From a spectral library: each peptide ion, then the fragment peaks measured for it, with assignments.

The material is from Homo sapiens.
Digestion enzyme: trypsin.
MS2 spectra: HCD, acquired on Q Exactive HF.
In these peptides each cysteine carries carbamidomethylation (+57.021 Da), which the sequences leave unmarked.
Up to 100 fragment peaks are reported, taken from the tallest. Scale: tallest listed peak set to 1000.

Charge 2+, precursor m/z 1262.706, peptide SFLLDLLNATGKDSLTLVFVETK
175.119 321 | 201.123 141 = internal SL | 207.113 144 = a2 | 215.139 114 = internal LT | 226.119 117 |
229.118 132 = internal LD | 235.108 343 = b2 | 241.083 197 | 248.161 440 = y2 | 272.171 145 |
290.147 119 | 316.115 423 | 342.205 254 = internal LLD | 348.193 560 = b3 | 359.194 306 = y3-H2O |
377.205 244 = y3 | 401.168 145 | 415.181 288 | 461.280 193 = b4 | 463.217 116 |
476.274 386 = y4 | 512.202 129 | 530.212 272 | 558.295 334 = b5-H2O | 571.246 251 |
576.304 576 = b5 | 589.258 383 | 623.341 1000 = y5 | 643.290 311 | 661.387 113 |
671.383 297 = b6-H2O | 689.392 482 = b6 | 722.410 393 = y6 | 723.404 110 | 756.384 184 |
784.451 125 = b7-H2O | 802.480 226 = b7 | 804.353 138 | 814.451 127 | 835.491 119 = y7 |
836.463 344 = b16-H2O++ | 836.952 158 = b16-NH3++ | 845.449 126 = b16++ | 887.399 119 | 892.991 127 = b17-H2O++ |
893.500 203 = b17-NH3++ | 905.395 238 | 915.510 131 | 916.501 127 = b8 | 918.504 132 = y17++ |
936.553 195 = y8 | 958.437 146 | 975.051 229 = y18++ | 976.438 185 | 983.505 126 |
987.562 317 = b9 | 988.534 123 | 1059.468 212 | 1060.488 120 | 1077.481 280 |
1078.498 182 | 1088.584 121 = b10 | 1089.614 208 | 1100.613 194 | 1101.565 130 |
1136.666 262 = y10 | 1137.634 110 | 1145.622 159 = b11 | 1172.565 137 | 1174.547 120 |
1190.584 179 | 1191.566 116 | 1244.632 160 | 1245.682 181 | 1248.628 124 |
1251.695 287 = y11 | 1253.698 241 = precursor-H2O++ | 1254.206 419 = precursor-NH3++ | 1290.664 134 | 1346.708 117 |
1379.770 115 = y12 | 1388.735 183 = b13 | 1436.815 528 = y13 | 1437.792 369 | 1475.741 140 |
1519.779 127 | 1520.761 135 | 1537.849 519 = y14 | 1588.869 168 = b15 | 1589.842 123 |
1608.891 388 = y15 | 1609.872 331 | 1705.894 177 = y16-NH3 | 1722.933 673 = y16 | 1802.978 116 = b17 |
1818.973 119 = y17-NH3 | 1836.028 373 = y17 | 1837.002 268 | 1902.037 219 = b18 | 2064.103 138 = y19
Confidence in the match: confident, 99%

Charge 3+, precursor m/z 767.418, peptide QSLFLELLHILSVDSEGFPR
159.092 51 | 170.093 42 | 171.077 107 | 173.129 72 = internal SL-CO | 175.119 138 = y1 |
185.165 47 | 187.144 50 | 188.103 82 = a2 | 197.128 51 | 198.088 117 = b2-H2O |
199.071 51 = b2-NH3 | 199.180 64 = internal LL-CO | 201.123 123 = internal SL | 205.098 48 = internal GF | 213.160 43 |
215.139 50 = internal LE-CO | 216.098 148 = b2 | 223.155 81 = internal LH-CO | 227.176 42 = internal LL | 229.118 53 |
233.165 110 = internal LF-CO | 243.134 84 = internal LE | 244.093 68 | 251.151 152 = internal LH | 255.146 79 = y2-NH3 |
261.160 88 = internal LF | 272.173 117 = y2 | 284.162 42 | 288.203 71 | 294.145 43 = y5-H2O++ |
311.171 138 = b3-H2O | 312.157 77 = b3-NH3 | 315.131 62 | 323.139 42 | 329.183 123 = b3 |
356.220 64 = internal LEL | 364.237 115 = internal LLH | 390.202 55 = internal FLE | 431.228 90 | 452.182 47 |
459.225 164 = b4-NH3 | 476.261 192 = y4 | 493.277 81 = internal ELLH | 503.290 82 = internal LFLE | 518.305 43 |
528.292 54 | 532.302 365 = b9-H2O++ | 546.279 40 | 571.323 42 = b5-H2O | 572.305 59 = b5-NH3 |
578.369 41 | 579.695 50 | 588.846 100 = b10-H2O++ | 605.297 63 = y5 | 606.371 135 |
607.362 42 | 645.383 46 = b11-H2O++ | 674.783 54 | 678.851 187 = y12++ | 692.337 373 = y6 |
700.366 89 = b6-H2O | 701.348 67 = b6-NH3 | 719.451 112 | 735.397 43 = y13++ | 735.895 48 = y13++ iso1 |
753.423 74 | 761.418 130 = precursor-H2O+++ | 792.431 46 | 807.362 379 = y7 | 813.456 153 = b7-H2O |
847.447 54 = y15-H2O++ | 847.939 63 = y15-NH3++ | 856.452 149 = y15++ | 866.523 105 | 870.461 40 |
906.432 223 = y8 | 912.997 151 = b16++ | 926.537 254 = b8-H2O | 977.487 52 | 979.564 61 |
982.538 40 | 986.537 154 = y17++ | 993.465 764 = y9 | 1038.532 42 | 1043.071 58 = y18++ |
1043.579 105 = y18++ iso1 | 1051.532 51 | 1063.563 58 = b19++ | 1064.582 81 = b9-NH3 | 1065.569 44 |
1086.587 56 = y19++ | 1088.536 41 = y10-H2O | 1106.549 1000 = y10 | 1111.566 42 | 1177.660 64 = b10-NH3 |
1219.634 471 = y11 | 1307.617 40 | 1356.697 319 = y12 | 1359.756 44 | 1469.780 68 = y13
Confidence in the match: confident, 99%

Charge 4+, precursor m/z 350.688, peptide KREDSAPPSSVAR
101.072 124 | 102.055 81 = imm E | 110.072 408 | 112.087 56 = imm R-NH3 | 115.087 62 |
116.071 49 | 120.081 290 | 127.087 63 | 129.103 1000 | 130.065 63 |
130.087 269 | 132.081 74 | 136.076 233 | 141.102 55 | 143.118 137 |
147.113 417 | 153.102 57 | 158.060 81 | 158.092 47 = y1-NH3 | 159.092 188 |
159.113 54 | 170.060 254 | 171.113 95 | 173.092 59 | 173.128 57 |
175.119 355 = y1 | 181.097 50 | 183.149 102 | 186.124 103 | 187.086 67 |
187.144 55 | 197.129 167 | 199.071 61 | 199.108 56 | 201.123 111 |
215.139 61 | 216.098 51 | 229.128 62 = y2-NH3 | 234.145 52 | 240.135 48 |
244.166 59 | 245.094 119 | 246.157 195 = y2 | 258.145 76 | 262.141 75 = b7+++ |
272.172 168 | 277.694 122 | 284.172 111 | 288.202 60 | 300.179 162 |
300.649 138 | 304.162 54 | 324.146 51 | 330.178 61 | 334.632 61 |
335.173 88 = b6-H2O++ | 335.665 53 = b6-NH3++ | 341.166 54 | 341.656 193 | 342.192 150 |
342.687 72 | 344.174 198 = b6++ | 345.226 171 = y3 | 345.536 56 | 356.124 76 |
360.221 117 | 378.704 113 | 389.215 53 | 392.701 101 = b7++ | 404.225 51 |
425.201 86 | 432.256 143 = y4 | 456.258 231 | 459.256 66 | 462.263 60 |
470.254 67 | 471.303 74 | 473.288 125 | 483.266 111 | 487.296 128 |
489.265 77 | 500.282 77 | 502.301 121 | 514.313 135 | 519.291 103 = y5 |
525.310 61 | 526.319 113 | 529.272 58 = b4 | 530.311 82 | 552.276 64 |
553.290 52 | 554.282 64 | 569.303 73 | 571.322 54 | 572.356 59 |
586.293 107 | 587.326 123 | 598.318 55 | 670.316 61 = b6-NH3 | 687.339 77 = b6
Confidence in the match: confident, 99%

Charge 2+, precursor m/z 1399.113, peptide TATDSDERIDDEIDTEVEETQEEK
230.113 43 = internal TQ | 258.145 123 = y2-H2O | 276.156 178 = y2 | 359.155 64 = internal ETQ | 387.191 146 = y3-H2O |
405.197 131 = y3 | 470.188 44 | 488.200 39 = internal EETQ | 515.247 57 = y4-H2O | 516.231 67 = y4-NH3 |
533.257 220 = y4 | 548.318 73 | 617.247 55 | 634.304 428 = y5 | 745.333 49 = y6-H2O |
746.289 42 | 763.348 324 = y6 | 831.354 40 | 874.378 55 = y7-H2O | 876.371 96 = b8 |
892.389 365 = y7 | 903.883 37 = b16++ | 986.440 47 | 989.458 98 = b9 | 991.458 294 = y8 |
1039.472 95 = y17++ | 1073.467 39 = b19-H2O++ | 1094.989 68 = y18-H2O++ | 1095.470 95 = y18-NH3++ | 1102.488 46 = y9-H2O |
1104.004 514 = y18++ | 1104.489 1000 = b10 | 1105.476 188 | 1120.504 129 = y9 | 1130.593 232 |
1132.584 51 | 1161.519 45 = y19++ | 1162.005 38 | 1175.469 38 | 1188.499 62 = b21-NH3++ |
1203.518 41 | 1205.033 487 = y20++ | 1206.006 181 | 1219.509 786 = b11 | 1221.548 697 = y10 |
1261.534 50 = b22++ | 1293.670 57 | 1303.602 47 | 1304.570 39 = y22-NH3++ | 1313.068 98 = y22++ |
1314.052 42 | 1317.562 45 = b23-NH3++ | 1319.575 50 | 1326.045 53 = b23++ | 1326.570 51 |
1335.576 91 | 1336.583 269 = y11 | 1346.668 46 | 1348.550 247 = b12 | 1368.109 54 |
1368.583 45 | 1369.623 37 | 1377.102 272 | 1378.074 123 | 1381.101 48 |
1381.609 173 | 1382.091 53 | 1382.654 38 | 1390.105 572 = precursor-H2O++ | 1393.661 36 |
1433.645 60 = a13 | 1444.631 45 = b13-NH3 | 1449.666 114 = y12 | 1461.637 333 = b13 | 1560.717 77 = y13-H2O |
1576.669 768 = b14 | 1578.699 521 = y13 | 1659.693 39 = b15-H2O | 1677.711 134 = b15 | 1693.726 279 = y14 |
1788.776 41 = b16-H2O | 1806.775 359 = b16 | 1807.756 250 | 1877.845 78 | 1887.816 40 = b17-H2O |
1905.839 394 = b17 | 1906.819 284 | 1921.856 54 = y16 | 1952.941 57 | 2034.884 339 = b18 |
2077.998 46 | 2135.931 49 | 2163.914 348 = b19 | 2236.969 39 | 2246.938 58 = b20-H2O |
2265.025 122 | 2265.966 147 | 2393.017 114 = b21 | 2522.068 136 = b22 | 2652.133 53
Confidence in the match: confident, 99%

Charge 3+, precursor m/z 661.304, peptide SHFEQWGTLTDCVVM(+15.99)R
147.113 148 | 158.093 76 = y1-NH3 | 159.077 71 | 159.091 345 = imm W | 169.133 200 |
175.119 468 = y1 | 183.150 62 | 185.165 57 | 187.145 177 | 197.104 77 = a2 |
197.129 209 | 201.124 63 | 202.065 216 | 205.472 75 | 212.049 370 |
212.103 90 | 215.140 194 | 225.099 520 = b2 | 226.156 58 | 230.060 501 |
240.098 400 | 243.135 65 | 257.125 87 | 258.111 142 | 258.150 92 |
276.156 133 | 314.172 70 | 322.155 81 = y2 | 348.159 75 | 351.133 74 |
357.224 138 = y3-CH4SO | 360.192 94 | 368.157 86 | 369.143 224 | 372.168 203 = b3 |
375.113 382 | 386.168 107 | 389.241 234 | 393.123 505 | 394.179 63 |
405.175 107 = internal FEQ | 419.229 62 | 421.222 269 = y3 | 447.224 112 | 453.272 118 |
456.293 139 = y4-CH4SO | 478.211 198 = b8-H2O++ | 478.703 59 = b8-NH3++ | 487.214 60 = b8++ | 490.225 192 |
493.204 57 | 497.199 135 | 501.209 173 = b4 | 506.207 379 = internal CVVM(+15.99) | 518.237 62 |
520.292 202 = y4 | 520.752 187 | 548.268 61 | 599.272 57 | 599.377 1000 |
605.257 356 | 616.324 374 = y5-CH4SO | 625.254 268 | 629.265 423 = b5 | 667.307 86 |
680.323 379 = y5 | 698.445 362 | 718.336 742 | 724.327 137 | 731.352 499 = y6-CH4SO |
743.314 68 | 780.383 92 | 787.356 86 = a6 | 795.350 400 = y6 | 797.340 78 = b6-H2O |
809.473 113 | 815.346 247 = b6 | 817.405 837 | 826.506 154 | 832.398 651 = y7-CH4SO |
848.411 175 | 872.370 206 = b7 | 896.397 641 = y7 | 908.464 126 | 909.447 92 |
929.399 76 | 930.492 610 | 937.528 64 | 945.477 177 | 955.405 349 = b8-H2O |
961.499 82 | 973.410 161 = b8 | 1007.529 57 | 1009.487 114 = y8 | 1028.527 61 |
1069.506 59 | 1078.561 81 | 1086.526 83 | 1093.555 563 | 1124.558 150
Confidence in the match: confident, 99%